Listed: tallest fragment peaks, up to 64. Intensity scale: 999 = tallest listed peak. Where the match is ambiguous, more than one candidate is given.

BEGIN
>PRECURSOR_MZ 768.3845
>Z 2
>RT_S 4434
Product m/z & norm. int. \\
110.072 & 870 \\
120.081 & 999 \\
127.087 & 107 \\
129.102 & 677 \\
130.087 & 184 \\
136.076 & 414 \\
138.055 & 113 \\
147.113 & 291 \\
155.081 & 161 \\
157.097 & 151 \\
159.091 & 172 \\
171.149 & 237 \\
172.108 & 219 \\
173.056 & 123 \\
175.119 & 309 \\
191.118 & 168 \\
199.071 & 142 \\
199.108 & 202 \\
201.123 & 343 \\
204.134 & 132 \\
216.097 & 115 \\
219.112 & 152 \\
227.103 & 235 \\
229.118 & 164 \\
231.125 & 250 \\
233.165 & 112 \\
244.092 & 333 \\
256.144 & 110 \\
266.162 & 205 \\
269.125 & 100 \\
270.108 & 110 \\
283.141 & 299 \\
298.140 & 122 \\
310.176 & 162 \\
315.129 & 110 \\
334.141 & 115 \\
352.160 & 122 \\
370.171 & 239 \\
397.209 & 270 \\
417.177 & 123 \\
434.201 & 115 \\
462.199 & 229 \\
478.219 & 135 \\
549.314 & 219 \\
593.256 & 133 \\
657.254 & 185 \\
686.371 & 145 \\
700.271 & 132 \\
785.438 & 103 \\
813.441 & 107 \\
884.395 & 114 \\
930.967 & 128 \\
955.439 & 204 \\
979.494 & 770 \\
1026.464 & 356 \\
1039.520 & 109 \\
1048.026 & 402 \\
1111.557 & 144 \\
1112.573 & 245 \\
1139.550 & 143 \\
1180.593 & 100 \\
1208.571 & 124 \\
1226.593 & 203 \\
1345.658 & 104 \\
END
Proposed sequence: C[Pyro-carbamidomethyl]AVRDDALAALSYK
Reliability: 0.70
Measured neutral mass: 1534.754 Da
Annotated peaks:
147.113 y1
310.176 y2
397.209 y3
700.271 b6
884.395 b8
955.439 b9
478.219 b9²⁺
1026.464 b10
1139.550 b11
1226.593 b12
129.102 y1-H2O
130.087 y1-NH3
1208.571 b12-H2O
1111.557 a11
136.076 immonium Y

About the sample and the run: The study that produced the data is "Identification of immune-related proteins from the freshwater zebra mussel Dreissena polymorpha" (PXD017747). Species of origin: Dreissena polymorpha. The study looks for immune proteins of the zebra mussel Dreissena polymorpha by exposing pooled hemolymph ex vivo for 4 h to the protozoan Cryptosporidium parvum or to RNA poly I:C (a virus mimic), against unexposed controls. Hemocytes and plasma were analysed separately by label-free shotgun proteomics, with five replicates per condition and compartment. The protein sample was treated with trypsin for digestion. Instrument = Q Exactive HF.